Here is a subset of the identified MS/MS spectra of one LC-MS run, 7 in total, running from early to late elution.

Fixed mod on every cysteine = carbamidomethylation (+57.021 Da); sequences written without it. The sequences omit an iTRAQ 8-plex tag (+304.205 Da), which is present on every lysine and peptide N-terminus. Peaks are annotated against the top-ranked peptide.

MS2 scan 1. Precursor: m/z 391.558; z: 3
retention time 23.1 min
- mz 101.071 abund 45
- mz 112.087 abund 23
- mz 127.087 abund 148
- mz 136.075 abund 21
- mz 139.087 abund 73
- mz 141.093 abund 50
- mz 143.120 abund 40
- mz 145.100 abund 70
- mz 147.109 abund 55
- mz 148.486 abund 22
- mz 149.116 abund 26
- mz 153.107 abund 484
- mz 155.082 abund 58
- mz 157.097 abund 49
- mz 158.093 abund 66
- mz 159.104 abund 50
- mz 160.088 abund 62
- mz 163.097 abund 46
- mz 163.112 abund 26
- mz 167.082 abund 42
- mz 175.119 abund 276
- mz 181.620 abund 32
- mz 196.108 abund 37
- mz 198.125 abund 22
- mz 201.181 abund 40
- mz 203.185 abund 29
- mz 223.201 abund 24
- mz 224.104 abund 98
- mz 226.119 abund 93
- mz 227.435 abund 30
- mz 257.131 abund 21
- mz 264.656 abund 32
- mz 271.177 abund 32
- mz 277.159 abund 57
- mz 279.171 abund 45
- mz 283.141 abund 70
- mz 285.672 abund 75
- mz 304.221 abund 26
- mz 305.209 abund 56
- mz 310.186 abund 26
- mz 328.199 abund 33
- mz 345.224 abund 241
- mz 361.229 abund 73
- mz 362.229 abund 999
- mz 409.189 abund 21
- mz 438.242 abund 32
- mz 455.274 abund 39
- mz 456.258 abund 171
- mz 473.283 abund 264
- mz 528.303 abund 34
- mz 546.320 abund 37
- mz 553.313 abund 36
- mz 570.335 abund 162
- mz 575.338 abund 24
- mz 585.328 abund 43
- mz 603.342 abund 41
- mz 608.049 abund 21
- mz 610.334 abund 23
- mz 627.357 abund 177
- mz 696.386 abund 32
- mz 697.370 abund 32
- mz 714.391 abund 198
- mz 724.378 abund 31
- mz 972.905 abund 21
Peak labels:
y(1)	175.12
y(3)	345.22
y(4)	473.28
y(5)	570.34
y(5)++	285.67
y(6)	627.36
y(7)	714.39
b(1)	362.23
b(3)	546.32
b(4)	603.34
y(1)-NH3	158.09
y(2)-NH3	271.18
y(3)-NH3	328.20
y(4)-H2O	455.27
y(4)-NH3	456.26
y(5)-NH3	553.31
y(5)-NH3++	277.16
y(6)-NH3	610.33
y(7)-H2O	696.39
y(7)-NH3	697.37
b(3)-H2O	528.30
b(4)-H2O	585.33
GP-CO internal	127.09
GP internal	155.08
PQ-CO internal	198.13
PQ internal	226.12
GPQ internal	283.14
immonium Q	101.07
immonium R-NH3	112.09
Possible sequences:
1. GPSGPQGIR	0.99
Intensity explained: 66%

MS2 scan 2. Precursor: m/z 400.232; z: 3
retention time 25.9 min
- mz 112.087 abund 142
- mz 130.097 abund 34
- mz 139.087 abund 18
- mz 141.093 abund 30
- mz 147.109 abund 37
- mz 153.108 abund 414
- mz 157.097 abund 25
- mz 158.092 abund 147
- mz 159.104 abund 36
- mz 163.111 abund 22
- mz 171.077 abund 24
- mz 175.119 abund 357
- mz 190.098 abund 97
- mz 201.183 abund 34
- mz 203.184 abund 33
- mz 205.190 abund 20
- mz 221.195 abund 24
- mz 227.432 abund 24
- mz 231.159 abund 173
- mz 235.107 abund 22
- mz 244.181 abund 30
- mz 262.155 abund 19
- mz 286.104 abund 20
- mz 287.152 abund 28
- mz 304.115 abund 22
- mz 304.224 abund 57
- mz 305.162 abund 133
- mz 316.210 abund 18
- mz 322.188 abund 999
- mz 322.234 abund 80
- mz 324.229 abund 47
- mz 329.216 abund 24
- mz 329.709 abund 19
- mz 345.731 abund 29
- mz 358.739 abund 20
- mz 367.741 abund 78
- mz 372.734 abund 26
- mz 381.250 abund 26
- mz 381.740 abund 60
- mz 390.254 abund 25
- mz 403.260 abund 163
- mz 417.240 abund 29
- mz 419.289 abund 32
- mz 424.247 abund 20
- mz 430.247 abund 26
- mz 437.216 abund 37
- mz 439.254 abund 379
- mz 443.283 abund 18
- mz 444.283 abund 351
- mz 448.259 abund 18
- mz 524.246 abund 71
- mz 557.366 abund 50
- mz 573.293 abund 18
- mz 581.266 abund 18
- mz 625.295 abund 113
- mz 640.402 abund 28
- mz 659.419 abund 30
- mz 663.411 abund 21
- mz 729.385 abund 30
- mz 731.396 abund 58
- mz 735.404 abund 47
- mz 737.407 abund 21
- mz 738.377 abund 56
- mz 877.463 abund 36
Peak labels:
y(1)	175.12
y(2)	322.19
y(3)	437.22
y(4)	524.25
y(5)	625.30
y(6)	738.38
b(1)++	231.16
b(4)++	381.74
b(5)++	439.25
y(1)-NH3	158.09
y(2)-NH3	305.16
b(2)-NH3	557.37
b(3)-H2O++	329.22
b(3)-NH3++	329.71
b(4)-H2O++	372.73
b(5)-H2O++	430.25
TSD-H2O internal	286.10
TSD internal	304.12
immonium R-NH3	112.09
Possible sequences:
1. RITSDFR	0.99
Intensity explained: 55%

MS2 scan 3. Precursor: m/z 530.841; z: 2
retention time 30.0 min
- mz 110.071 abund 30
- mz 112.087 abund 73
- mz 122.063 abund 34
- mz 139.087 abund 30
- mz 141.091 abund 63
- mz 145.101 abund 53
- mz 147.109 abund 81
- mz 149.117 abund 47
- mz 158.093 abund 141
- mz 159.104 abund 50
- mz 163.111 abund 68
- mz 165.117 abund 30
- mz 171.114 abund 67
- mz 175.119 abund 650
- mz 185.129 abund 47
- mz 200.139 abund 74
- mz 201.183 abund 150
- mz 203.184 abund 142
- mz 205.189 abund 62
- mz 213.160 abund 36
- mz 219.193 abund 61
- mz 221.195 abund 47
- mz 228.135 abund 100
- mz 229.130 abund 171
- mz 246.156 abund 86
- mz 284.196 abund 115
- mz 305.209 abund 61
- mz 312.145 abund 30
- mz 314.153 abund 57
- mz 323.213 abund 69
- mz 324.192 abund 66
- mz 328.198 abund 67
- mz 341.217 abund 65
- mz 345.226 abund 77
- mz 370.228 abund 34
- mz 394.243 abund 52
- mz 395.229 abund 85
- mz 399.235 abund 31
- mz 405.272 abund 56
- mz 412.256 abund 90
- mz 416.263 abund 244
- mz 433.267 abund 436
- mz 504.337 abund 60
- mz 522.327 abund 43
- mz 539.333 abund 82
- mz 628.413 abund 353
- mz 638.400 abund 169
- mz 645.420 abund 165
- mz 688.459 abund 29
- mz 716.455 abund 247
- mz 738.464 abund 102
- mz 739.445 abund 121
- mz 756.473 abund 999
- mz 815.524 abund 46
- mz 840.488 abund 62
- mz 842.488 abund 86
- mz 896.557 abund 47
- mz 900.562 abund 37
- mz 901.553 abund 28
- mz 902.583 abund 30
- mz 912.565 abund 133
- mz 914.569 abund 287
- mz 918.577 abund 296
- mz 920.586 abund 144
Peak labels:
y(1)	175.12
y(2)	246.16
y(3)	345.23
y(4)	416.26
y(6)	628.41
b(1)	433.27
b(3)	645.42
b(4)	716.46
b(5)	815.52
y(1)-NH3	158.09
y(2)-NH3	229.13
y(3)-NH3	328.20
y(4)-NH3	399.24
a(1)	405.27
a(2)	504.34
precursor-NH3++	522.33
VIA internal	284.20
immonium R-NH3	112.09
Possible sequences:
1. QVIAVAR	0.90
Intensity explained: 40%

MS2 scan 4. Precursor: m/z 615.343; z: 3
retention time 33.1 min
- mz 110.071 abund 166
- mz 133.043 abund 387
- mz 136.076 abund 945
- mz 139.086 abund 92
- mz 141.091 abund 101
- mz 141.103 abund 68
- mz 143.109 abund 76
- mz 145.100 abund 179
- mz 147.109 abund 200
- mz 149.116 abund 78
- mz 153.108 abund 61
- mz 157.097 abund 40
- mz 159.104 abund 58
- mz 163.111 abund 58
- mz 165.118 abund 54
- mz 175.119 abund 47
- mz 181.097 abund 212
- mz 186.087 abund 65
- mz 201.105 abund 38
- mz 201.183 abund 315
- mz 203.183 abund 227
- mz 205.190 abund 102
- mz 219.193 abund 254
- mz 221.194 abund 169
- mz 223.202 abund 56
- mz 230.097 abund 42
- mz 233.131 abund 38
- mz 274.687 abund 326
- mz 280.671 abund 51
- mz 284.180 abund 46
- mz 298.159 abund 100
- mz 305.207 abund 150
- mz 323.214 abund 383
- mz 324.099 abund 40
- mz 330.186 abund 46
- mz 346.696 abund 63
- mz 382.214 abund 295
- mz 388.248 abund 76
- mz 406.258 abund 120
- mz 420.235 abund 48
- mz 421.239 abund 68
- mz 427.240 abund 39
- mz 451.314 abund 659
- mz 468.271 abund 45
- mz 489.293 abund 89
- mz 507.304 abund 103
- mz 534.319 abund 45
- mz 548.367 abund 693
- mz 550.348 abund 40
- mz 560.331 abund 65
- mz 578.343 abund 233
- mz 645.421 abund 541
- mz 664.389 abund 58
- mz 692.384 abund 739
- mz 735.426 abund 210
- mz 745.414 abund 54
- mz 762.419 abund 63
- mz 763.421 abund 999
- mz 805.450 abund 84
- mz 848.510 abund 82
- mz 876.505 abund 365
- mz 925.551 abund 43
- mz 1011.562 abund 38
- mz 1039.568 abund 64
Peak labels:
y(1)	451.31
y(2)	548.37
y(2)++	274.69
y(3)	645.42
y(3)++	323.21
y(4)	805.45
b(1)	406.26
b(2)	507.30
b(3)	578.34
b(4)	692.38
b(5)	763.42
b(6)	876.51
b(7)	1039.57
b(2)-H2O	489.29
b(3)-H2O	560.33
b(5)-H2O	745.41
a(3)	550.35
a(4)	664.39
a(5)	735.43
a(6)	848.51
AN internal	186.09
YC internal	324.10
immonium C(cam)	133.04
immonium Y	136.08
Possible sequences:
1. TTANAIYCPPK	0.99
Intensity explained: 65%

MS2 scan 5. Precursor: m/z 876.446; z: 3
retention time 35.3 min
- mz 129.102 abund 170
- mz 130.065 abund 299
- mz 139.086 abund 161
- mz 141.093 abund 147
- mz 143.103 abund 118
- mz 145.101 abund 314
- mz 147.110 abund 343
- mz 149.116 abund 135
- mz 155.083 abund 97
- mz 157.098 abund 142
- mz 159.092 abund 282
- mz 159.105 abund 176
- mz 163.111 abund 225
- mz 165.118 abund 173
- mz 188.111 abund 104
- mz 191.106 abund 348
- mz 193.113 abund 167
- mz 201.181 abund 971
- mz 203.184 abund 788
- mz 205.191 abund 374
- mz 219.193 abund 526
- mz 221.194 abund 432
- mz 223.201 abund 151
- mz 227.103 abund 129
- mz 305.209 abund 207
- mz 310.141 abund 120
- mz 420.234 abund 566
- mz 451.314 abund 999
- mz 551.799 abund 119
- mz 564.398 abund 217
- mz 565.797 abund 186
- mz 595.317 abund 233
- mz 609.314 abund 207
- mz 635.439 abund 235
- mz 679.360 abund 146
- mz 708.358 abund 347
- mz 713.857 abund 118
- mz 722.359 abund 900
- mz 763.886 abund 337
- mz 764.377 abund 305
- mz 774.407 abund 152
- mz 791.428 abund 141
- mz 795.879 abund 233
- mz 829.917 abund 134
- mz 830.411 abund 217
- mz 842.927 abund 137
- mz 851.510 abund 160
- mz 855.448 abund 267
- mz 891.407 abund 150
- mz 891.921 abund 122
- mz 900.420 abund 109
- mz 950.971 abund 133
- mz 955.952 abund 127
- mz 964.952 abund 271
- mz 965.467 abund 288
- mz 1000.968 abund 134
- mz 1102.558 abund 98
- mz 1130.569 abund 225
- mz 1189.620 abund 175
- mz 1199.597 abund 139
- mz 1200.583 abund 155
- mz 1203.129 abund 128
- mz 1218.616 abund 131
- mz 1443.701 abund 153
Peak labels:
y(1)	451.31
y(2)	564.40
y(3)	635.44
y(5)	851.51
b(1)	420.23
b(4)	791.43
b(8)	1130.57
b(8)++	565.80
b(9)++	609.31
b(11)	1443.70
b(11)++	722.36
b(12)++	795.88
b(4)-NH3	774.41
b(9)-H2O	1199.60
b(9)-NH3	1200.58
b(11)-NH3++	713.86
immonium W	159.09
intact tag	305.21
Possible sequences:
1. DNTRPGANSPEM[+15.9949]WSEAIK	0.99
Intensity explained: 33%

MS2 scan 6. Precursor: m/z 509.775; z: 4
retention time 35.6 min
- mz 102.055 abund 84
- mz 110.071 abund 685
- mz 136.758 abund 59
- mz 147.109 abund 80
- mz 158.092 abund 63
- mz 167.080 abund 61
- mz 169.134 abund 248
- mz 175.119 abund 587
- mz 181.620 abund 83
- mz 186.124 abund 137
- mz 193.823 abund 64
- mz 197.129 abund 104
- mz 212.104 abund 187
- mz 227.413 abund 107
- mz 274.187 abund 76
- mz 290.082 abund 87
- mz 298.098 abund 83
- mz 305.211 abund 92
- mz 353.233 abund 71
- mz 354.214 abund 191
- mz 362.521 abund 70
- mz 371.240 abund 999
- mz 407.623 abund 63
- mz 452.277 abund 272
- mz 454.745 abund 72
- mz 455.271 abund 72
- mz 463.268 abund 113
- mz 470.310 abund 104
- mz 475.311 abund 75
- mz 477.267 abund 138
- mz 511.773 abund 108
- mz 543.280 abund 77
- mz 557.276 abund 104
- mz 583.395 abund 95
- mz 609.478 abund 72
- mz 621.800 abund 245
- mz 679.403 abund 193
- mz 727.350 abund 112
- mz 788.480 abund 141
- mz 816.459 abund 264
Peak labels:
y(1)	175.12
y(2)	274.19
y(3)	371.24
y(3)++	186.12
y(4)	470.31
y(5)	583.40
b(1)	452.28
b(3)	679.40
b(4)	816.46
b(5)++	477.27
b(6)++	557.28
b(7)++	621.80
b(9)++	727.35
y(1)-NH3	158.09
y(3)-NH3	354.21
VP-CO internal	169.13
VP internal	197.13
PN internal	212.10
CE internal	290.08
HC internal	298.10
immonium E	102.06
immonium H	110.07
intact tag	305.21
Possible sequences:
1. FINHHCEPNLVPVR	0.99
Intensity explained: 79%

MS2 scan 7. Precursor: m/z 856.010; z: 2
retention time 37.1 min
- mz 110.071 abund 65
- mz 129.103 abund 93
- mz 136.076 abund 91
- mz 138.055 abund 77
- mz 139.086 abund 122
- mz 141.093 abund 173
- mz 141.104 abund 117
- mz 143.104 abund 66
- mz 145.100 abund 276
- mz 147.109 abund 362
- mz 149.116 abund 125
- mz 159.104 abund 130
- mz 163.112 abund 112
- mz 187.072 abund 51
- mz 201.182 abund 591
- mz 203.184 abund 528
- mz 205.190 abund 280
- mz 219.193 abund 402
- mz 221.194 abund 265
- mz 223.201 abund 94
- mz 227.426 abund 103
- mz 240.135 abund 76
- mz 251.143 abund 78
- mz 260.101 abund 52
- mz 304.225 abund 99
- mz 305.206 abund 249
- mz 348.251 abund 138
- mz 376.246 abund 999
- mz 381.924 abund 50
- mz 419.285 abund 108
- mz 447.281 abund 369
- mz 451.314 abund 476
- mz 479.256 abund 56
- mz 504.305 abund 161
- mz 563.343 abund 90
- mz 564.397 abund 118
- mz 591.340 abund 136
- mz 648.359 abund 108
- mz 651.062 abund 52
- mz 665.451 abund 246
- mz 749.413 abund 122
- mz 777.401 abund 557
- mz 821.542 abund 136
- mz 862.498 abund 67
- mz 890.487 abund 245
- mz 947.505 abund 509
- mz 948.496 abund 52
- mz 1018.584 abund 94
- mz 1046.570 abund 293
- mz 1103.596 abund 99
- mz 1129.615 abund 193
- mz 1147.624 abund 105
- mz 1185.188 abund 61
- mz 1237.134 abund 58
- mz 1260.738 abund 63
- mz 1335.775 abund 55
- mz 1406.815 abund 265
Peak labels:
y(1)	451.31
y(2)	564.40
y(3)	665.45
y(5)	821.54
y(11)	1335.78
b(1)	376.25
b(2)	447.28
b(3)	504.31
b(4)	591.34
b(5)	648.36
b(6)	777.40
b(7)	890.49
b(8)	947.51
b(9)	1046.57
b(10)	1147.62
b(10)-H2O	1129.62
a(1)	348.25
a(2)	419.29
a(4)	563.34
a(9)	1018.58
GE internal	187.07
Possible sequences:
1. AAGSGELGVTIK	0.99
Intensity explained: 48%

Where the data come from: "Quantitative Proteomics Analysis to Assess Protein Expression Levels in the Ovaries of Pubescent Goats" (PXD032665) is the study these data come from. Sample organism: Capra hircus. Sample details: strain: Anhui white goat; material: ovary; itraq mix: prepubertal and pubertal ovaries. Cleavage enzyme: trypsin. Measurements were performed with Q Exactive HF as the instrument.